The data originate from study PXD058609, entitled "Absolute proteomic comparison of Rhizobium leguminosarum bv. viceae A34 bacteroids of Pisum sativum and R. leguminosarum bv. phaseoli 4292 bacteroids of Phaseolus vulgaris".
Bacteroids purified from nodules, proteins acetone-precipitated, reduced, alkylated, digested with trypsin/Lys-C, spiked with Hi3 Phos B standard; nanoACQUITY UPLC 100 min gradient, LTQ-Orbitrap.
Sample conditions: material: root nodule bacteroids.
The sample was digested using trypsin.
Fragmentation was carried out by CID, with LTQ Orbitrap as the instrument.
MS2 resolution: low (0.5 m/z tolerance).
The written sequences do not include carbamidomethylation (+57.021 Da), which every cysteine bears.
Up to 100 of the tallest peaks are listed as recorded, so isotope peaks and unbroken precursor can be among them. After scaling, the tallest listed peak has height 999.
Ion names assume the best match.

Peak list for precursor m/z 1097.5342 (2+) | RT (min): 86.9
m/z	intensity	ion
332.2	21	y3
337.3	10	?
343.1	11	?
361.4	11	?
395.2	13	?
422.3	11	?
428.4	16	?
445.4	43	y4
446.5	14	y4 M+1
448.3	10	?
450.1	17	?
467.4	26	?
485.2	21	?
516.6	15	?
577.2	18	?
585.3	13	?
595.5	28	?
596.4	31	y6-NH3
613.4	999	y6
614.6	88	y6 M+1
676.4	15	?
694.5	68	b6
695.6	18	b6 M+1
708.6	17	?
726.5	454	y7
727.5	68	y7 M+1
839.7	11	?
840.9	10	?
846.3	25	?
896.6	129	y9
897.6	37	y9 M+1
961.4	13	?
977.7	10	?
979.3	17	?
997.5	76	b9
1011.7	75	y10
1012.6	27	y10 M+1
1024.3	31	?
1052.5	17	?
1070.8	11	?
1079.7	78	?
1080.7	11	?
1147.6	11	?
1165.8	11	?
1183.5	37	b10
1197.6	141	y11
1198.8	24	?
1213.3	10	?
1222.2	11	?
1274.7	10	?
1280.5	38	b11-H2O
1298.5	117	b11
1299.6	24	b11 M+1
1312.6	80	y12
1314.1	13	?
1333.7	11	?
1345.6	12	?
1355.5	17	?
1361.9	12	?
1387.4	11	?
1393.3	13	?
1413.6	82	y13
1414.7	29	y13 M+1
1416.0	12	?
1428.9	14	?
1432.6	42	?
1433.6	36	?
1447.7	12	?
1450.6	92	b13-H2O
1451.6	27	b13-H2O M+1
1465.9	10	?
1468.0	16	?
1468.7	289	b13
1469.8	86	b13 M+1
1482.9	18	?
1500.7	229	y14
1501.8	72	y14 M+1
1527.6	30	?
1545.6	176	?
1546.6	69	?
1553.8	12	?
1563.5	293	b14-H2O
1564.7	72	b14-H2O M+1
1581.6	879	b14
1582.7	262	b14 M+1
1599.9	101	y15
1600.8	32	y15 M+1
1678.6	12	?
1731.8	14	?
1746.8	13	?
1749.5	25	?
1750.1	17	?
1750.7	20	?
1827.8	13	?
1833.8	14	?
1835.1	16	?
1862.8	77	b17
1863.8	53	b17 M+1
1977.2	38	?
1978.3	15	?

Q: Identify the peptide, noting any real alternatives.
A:
* AECSFVSTDWDGIIPALNAK: almost certain, 99%

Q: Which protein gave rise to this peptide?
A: Transporter substrate-binding domain-containing protein (E0H31_02635, A0A8G2J3P0, Rhizobium leguminosarum), residues 67 to 86; it is shared, with other genes numbering 1.

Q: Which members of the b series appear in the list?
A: b6, b9, b10, b11, b13, b14 and b17.